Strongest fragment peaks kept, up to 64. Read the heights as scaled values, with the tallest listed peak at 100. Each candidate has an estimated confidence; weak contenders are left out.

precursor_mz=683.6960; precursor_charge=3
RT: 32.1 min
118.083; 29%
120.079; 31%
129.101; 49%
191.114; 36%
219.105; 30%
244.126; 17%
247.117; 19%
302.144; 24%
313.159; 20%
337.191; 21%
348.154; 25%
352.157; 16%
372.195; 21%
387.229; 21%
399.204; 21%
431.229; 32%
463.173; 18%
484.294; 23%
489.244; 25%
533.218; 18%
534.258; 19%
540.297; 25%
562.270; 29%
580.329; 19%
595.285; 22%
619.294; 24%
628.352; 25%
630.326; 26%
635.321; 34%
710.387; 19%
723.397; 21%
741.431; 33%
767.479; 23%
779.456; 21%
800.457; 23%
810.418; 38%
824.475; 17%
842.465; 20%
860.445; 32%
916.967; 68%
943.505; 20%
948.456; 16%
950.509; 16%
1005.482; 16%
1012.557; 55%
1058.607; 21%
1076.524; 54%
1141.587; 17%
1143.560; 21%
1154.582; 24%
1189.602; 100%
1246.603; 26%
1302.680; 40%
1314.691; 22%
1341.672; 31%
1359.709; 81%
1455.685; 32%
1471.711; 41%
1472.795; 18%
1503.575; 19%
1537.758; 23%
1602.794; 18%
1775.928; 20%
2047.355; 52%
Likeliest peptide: FAEDVGSNKGAIIGLM(ox)VGGVV, probability 99%
Share of listed intensity explained: 44%
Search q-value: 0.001
Protein: Amyloid-beta precursor protein (APP, P05067)
Residues: 691-711
Species: Homo sapiens
Observed mass: 2048.066 Da
What each peak is: 118.083: y1, 120.079: imm F, 191.114: a2, 219.105: b2, 247.117: int(M(ox)V), 348.154: b3, 463.173: b4, 534.258: a5, 562.270: b5, 595.285: b12++, 619.294: b6, 810.418: b16++, 842.465: y18-H2O++, 916.967: b19++, 948.456: b9, 1005.482: b10, 1076.524: b11, 1189.602: b12, 1302.680: b13, 1341.672: b14-H2O, 1359.709: b14, 1472.795: b15, 1602.794: b16-NH3, 1775.928: b18

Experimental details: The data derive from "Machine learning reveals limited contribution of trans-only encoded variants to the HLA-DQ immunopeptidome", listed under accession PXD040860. The sample was taken from Homo sapiens. Experimental condition: run type: fraction series; strain: IHW09013; material: HLA-homozygous B lymphoblastoid cells; medium: RPMI with 15% fetal bovine serum and sodium pyruvate; extract: HLA-DQ-bound peptides (SPVL3 antibody affinity eluate); fraction: RP-HPLC fraction 26. Data were acquired on peptides that had not been treated with a protease. Instrument used: TripleTOF 5600.